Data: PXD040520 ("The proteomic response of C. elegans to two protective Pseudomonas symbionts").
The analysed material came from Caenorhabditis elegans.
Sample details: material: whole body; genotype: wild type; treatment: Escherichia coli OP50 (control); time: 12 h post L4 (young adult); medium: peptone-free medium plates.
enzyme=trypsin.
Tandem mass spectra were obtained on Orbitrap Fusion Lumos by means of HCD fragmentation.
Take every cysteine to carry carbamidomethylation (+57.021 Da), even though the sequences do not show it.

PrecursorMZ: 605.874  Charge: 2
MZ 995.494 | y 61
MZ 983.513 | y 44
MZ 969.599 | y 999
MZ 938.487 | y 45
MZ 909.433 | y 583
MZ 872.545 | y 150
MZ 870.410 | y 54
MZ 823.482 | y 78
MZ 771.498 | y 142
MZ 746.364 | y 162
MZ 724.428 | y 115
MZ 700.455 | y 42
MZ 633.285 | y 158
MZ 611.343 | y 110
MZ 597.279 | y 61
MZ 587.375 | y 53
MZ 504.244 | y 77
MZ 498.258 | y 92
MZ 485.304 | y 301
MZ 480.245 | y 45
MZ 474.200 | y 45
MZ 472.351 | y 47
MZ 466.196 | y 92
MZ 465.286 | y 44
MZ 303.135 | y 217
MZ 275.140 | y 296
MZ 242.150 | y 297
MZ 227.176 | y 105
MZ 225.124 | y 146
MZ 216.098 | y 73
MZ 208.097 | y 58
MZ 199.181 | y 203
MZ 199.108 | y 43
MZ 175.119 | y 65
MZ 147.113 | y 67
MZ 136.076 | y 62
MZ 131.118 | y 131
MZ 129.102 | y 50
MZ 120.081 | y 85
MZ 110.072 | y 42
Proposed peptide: LQPTALDLLVK
Probability correct: 99%
Mods: none
Calculated monoisotopic mass: 1209.7333 Da
Intensity explained: 51%
Cleavages seen: 7 of 10
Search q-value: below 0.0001
Protein's organism: Caenorhabditis elegans
Precursor neutral mass: 1209.733 Da
Residues whose order the peaks leave open: L1-Q2, L8-V10
Annotated peaks: y1-H2O 129.102, y1 147.113, internal PT 199.108, internal LL-CO 199.181, b2-NH3 225.124, internal LL 227.176, b2 242.150, y4 472.351, y9++ 485.304, internal PTALD 498.258, y5 587.375, internal PTALDL 611.343, y6 700.455, y7 771.498, y8 872.545, y9 969.599